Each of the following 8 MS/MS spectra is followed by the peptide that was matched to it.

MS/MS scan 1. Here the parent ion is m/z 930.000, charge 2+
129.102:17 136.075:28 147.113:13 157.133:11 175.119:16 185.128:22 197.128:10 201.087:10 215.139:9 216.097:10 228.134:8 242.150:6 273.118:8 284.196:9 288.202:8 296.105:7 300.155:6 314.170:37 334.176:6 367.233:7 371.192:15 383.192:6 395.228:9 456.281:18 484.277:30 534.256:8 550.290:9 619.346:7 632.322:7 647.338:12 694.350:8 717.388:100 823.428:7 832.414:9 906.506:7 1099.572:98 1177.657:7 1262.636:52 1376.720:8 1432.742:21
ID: IAELGIYPAVDPLGSTSR
Posterior probability: 99%
Assigned peaks:
129.102 17 ?
136.075 28 imm. Y
147.113 13 ?
157.133 11 a2
175.119 16 y1
185.128 22 b2
197.128 10 ?
201.087 10 AE internal
215.139 9 ?
216.097 10 ?
228.134 8 ?
242.150 6 ?
273.118 8 ?
284.196 9 LGI internal
288.202 8 ?
296.105 7 ?
300.155 6 ELG internal
314.170 37 b3
334.176 6 GIY internal
367.233 7 ?
371.192 15 AELG internal
383.192 6 PAVD internal
395.228 9 ?
456.281 18 a5
484.277 30 b5
534.256 8 ?
550.290 9 y11++
619.346 7 ?
632.322 7 ?
647.338 12 ?
694.350 8 ?
717.388 100 y7
823.428 7 ?
832.414 9 y8
906.506 7 ?
1099.572 98 y11
1177.657 7 ?
1262.636 52 y12
1376.720 8 ?
1432.742 21 y14

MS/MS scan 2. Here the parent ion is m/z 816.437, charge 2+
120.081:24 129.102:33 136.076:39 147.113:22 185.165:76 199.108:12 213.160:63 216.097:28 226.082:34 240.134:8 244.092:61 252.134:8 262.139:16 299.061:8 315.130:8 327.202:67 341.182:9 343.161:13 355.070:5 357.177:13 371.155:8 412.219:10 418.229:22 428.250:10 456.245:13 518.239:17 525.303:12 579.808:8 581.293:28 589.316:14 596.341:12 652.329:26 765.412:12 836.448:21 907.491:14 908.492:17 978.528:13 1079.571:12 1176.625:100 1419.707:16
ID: IVNEPTAAALAYGVDK
Posterior probability: 99%
Assigned peaks:
120.081 24 ?
129.102 33 y1-H2O
136.076 39 imm. Y
147.113 22 y1
185.165 76 a2
199.108 12 PT internal
213.160 63 b2
216.097 28 NE-CO internal
226.082 34 NE-H2O internal
240.134 8 ?
244.092 61 NE internal
252.134 8 ?
262.139 16 y2
299.061 8 ?
315.130 8 ?
327.202 67 b3
341.182 9 PTAA internal
343.161 13 VNE internal
355.070 5 ?
357.177 13 ?
371.155 8 ?
412.219 10 PTAAA internal
418.229 22 y4
428.250 10 a4
456.245 13 b4
518.239 17 ?
525.303 12 PTAAAL internal
579.808 8 y12-H2O++
581.293 28 y5
589.316 14 ?
596.341 12 ?
652.329 26 y6
765.412 12 y7
836.448 21 y8
907.491 14 y9
908.492 17 ?
978.528 13 y10
1079.571 12 y11
1176.625 100 y12
1419.707 16 y14

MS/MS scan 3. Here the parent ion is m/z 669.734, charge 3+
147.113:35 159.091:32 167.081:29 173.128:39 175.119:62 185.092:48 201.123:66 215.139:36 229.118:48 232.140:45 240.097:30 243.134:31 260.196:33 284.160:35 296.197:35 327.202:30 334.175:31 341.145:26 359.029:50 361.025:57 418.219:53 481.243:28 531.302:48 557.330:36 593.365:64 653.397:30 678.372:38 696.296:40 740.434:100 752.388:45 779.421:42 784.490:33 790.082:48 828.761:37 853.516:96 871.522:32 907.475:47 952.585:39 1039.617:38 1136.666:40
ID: KITNLTLSPSVIFGYLLK
Posterior probability: 99%
Assigned peaks:
147.113 35 y1
159.091 32 ?
167.081 29 ?
173.128 39 ?
175.119 62 ?
185.092 48 ?
201.123 66 ?
215.139 36 ?
229.118 48 ?
232.140 45 ?
240.097 30 ?
243.134 31 ?
260.196 33 y2
284.160 35 PSV internal
296.197 35 ?
327.202 30 b6-H2O++
334.175 31 GYL internal
341.145 26 ?
359.029 50 ?
361.025 57 ?
418.219 53 ?
481.243 28 IFGY internal
531.302 48 ?
557.330 36 ?
593.365 64 y5
653.397 30 b6-H2O
678.372 38 ?
696.296 40 ?
740.434 100 y6
752.388 45 ?
779.421 42 ?
784.490 33 b7
790.082 48 ?
828.761 37 ?
853.516 96 y7
871.522 32 b8
907.475 47 ?
952.585 39 y8
1039.617 38 y9
1136.666 40 y10
Likely interfering peptide: LSLVNDGGVIEQTFLWGR (3+, m/z 668.69): 175.119 is y1, 201.123 is b2, 232.140 is y2, 418.219 is y3, 531.302 is y4, 678.372 is y5, 779.421 is y6, 907.475 is y7

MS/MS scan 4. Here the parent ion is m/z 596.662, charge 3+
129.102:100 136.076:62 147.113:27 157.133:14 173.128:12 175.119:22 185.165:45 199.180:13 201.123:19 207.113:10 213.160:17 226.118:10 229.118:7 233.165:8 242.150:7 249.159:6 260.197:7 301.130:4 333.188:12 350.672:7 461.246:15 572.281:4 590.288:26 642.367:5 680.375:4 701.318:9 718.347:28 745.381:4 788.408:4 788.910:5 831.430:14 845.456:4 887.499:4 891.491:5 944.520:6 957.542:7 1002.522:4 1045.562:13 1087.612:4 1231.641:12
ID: VLDTKWTLLQEQGTR
Posterior probability: 99%
Assigned peaks:
129.102 100 ?
136.076 62 ?
147.113 27 ?
157.133 14 ?
173.128 12 ?
175.119 22 y1
185.165 45 a2
199.180 13 ?
201.123 19 LD-CO internal
207.113 10 ?
213.160 17 b2
226.118 10 ?
229.118 7 LD internal
233.165 8 ?
242.150 7 LQ internal
249.159 6 ?
260.197 7 ?
301.130 4 ?
333.188 12 y3
350.672 7 y6-H2O++
461.246 15 y4
572.281 4 y5-H2O
590.288 26 y5
642.367 5 ?
680.375 4 y11++
701.318 9 y6-NH3
718.347 28 y6
745.381 4 ?
788.408 4 y13++
788.910 5 y13++ isotope
831.430 14 y7
845.456 4 ?
887.499 4 ?
891.491 5 ?
944.520 6 y8
957.542 7 b8
1002.522 4 ?
1045.562 13 y9
1087.612 4 ?
1231.641 12 y10

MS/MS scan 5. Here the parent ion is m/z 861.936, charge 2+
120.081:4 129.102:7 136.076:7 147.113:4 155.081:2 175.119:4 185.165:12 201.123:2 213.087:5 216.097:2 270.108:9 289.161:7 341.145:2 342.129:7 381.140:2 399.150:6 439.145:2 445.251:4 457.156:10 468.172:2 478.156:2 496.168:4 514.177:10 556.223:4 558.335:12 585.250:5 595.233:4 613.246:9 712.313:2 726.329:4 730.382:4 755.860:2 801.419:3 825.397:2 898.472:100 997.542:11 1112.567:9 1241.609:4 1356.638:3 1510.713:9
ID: VIGPDEDVPAGDIGVGGR
Posterior probability: 99%
Assigned peaks:
120.081 4 ?
129.102 7 ?
136.076 7 ?
147.113 4 ?
155.081 2 GP internal
175.119 4 y1
185.165 12 a2
201.123 2 ?
213.087 5 PD internal
216.097 2 ?
270.108 9 GPD internal
289.161 7 y3
341.145 2 PAGD internal
342.129 7 PDE internal
381.140 2 ?
399.150 6 GPDE internal
439.145 2 ?
445.251 4 y5
457.156 10 PDED internal
468.172 2 ?
478.156 2 ?
496.168 4 ?
514.177 10 ?
556.223 4 PDEDV internal
558.335 12 y6
585.250 5 ?
595.233 4 ?
613.246 9 ?
712.313 2 ?
726.329 4 b7
730.382 4 y8
755.860 2 y16++
801.419 3 y9
825.397 2 b8
898.472 100 y10
997.542 11 y11
1112.567 9 y12
1241.609 4 y13
1356.638 3 y14
1510.713 9 y16

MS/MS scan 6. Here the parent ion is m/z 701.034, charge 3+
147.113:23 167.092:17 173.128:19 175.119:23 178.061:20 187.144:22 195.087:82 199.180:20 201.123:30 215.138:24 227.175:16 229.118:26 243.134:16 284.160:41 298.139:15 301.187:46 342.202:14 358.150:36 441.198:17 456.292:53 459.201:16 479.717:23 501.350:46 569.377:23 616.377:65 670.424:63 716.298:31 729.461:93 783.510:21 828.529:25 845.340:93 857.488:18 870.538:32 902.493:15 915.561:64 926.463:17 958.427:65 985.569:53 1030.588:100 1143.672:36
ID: GHYTEGAELIDSVLDVVRK
Posterior probability: 99%
Assigned peaks:
147.113 23 y1
167.092 17 a2
173.128 19 ?
175.119 23 ?
178.061 20 ?
187.144 22 ?
195.087 82 b2
199.180 20 LI-CO internal
201.123 30 ID-CO internal
215.138 24 EL-CO internal
227.175 16 LI internal
229.118 26 ID internal
243.134 16 EL internal
284.160 41 ?
298.139 15 ?
301.187 46 ?
342.202 14 LID internal
358.150 36 b3
441.198 17 ?
456.292 53 ?
459.201 16 b4
479.717 23 b9++
501.350 46 y4
569.377 23 ?
616.377 65 y5
670.424 63 ?
716.298 31 b7
729.461 93 y6
783.510 21 ?
828.529 25 y7
845.340 93 b8
857.488 18 ?
870.538 32 ?
902.493 15 ?
915.561 64 y8
926.463 17 ?
958.427 65 b9
985.569 53 ?
1030.588 100 y9
1143.672 36 y10

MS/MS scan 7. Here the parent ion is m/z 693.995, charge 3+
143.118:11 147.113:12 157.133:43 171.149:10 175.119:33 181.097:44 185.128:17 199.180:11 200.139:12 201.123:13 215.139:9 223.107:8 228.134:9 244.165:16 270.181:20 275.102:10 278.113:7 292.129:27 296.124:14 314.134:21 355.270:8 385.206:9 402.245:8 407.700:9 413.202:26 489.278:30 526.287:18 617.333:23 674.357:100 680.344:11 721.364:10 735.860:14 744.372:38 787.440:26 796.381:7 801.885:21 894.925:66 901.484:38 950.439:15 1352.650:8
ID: YQWDQGYFQQEIYRR
Posterior probability: 90%
Assigned peaks:
143.118 11 ?
147.113 12 ?
157.133 43 ?
171.149 10 ?
175.119 33 y1
181.097 44 ?
185.128 17 ?
199.180 11 ?
200.139 12 ?
201.123 13 ?
215.139 9 ?
223.107 8 ?
228.134 9 ?
244.165 16 ?
270.181 20 ?
275.102 10 b2-NH3
278.113 7 ?
292.129 27 b2
296.124 14 ?
314.134 21 ?
355.270 8 ?
385.206 9 ?
402.245 8 ?
407.700 9 ?
413.202 26 ?
489.278 30 ?
526.287 18 ?
617.333 23 ?
674.357 100 ?
680.344 11 y10++
721.364 10 ?
735.860 14 y11-NH3++
744.372 38 y11++
787.440 26 ?
796.381 7 ?
801.885 21 y12++
894.925 66 y13++
901.484 38 ?
950.439 15 y14-NH3++
1352.650 8 ?

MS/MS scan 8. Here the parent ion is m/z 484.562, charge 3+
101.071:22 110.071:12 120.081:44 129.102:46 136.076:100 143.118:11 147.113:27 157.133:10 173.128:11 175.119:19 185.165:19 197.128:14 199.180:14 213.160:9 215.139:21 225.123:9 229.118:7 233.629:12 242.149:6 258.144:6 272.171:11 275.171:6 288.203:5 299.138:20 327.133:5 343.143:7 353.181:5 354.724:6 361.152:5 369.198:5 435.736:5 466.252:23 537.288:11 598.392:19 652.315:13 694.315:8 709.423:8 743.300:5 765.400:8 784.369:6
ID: YYC[+57.0215]TVIDAPGHR
Posterior probability: 95%
Assigned peaks:
101.071 22 ?
110.071 12 imm. H
120.081 44 ?
129.102 46 ?
136.076 100 imm. Y
143.118 11 ?
147.113 27 ?
157.133 10 ?
173.128 11 ?
175.119 19 y1
185.165 19 ?
197.128 14 ?
199.180 14 ?
213.160 9 ?
215.139 21 ?
225.123 9 ?
229.118 7 ?
233.629 12 y4++
242.149 6 ?
258.144 6 ?
272.171 11 ?
275.171 6 ?
288.203 5 ?
299.138 20 a2
327.133 5 b2
343.143 7 C[+57.0215]TV-H2O internal
353.181 5 ?
354.724 6 ?
361.152 5 C[+57.0215]TV internal
369.198 5 y3
435.736 5 ?
466.252 23 y4
537.288 11 y5
598.392 19 ?
652.315 13 y6
694.315 8 ?
709.423 8 ?
743.300 5 ?
765.400 8 y7
784.369 6 ?

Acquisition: The peptides come from proteins digested with trypsin. These spectra were measured on Q Exactive HF.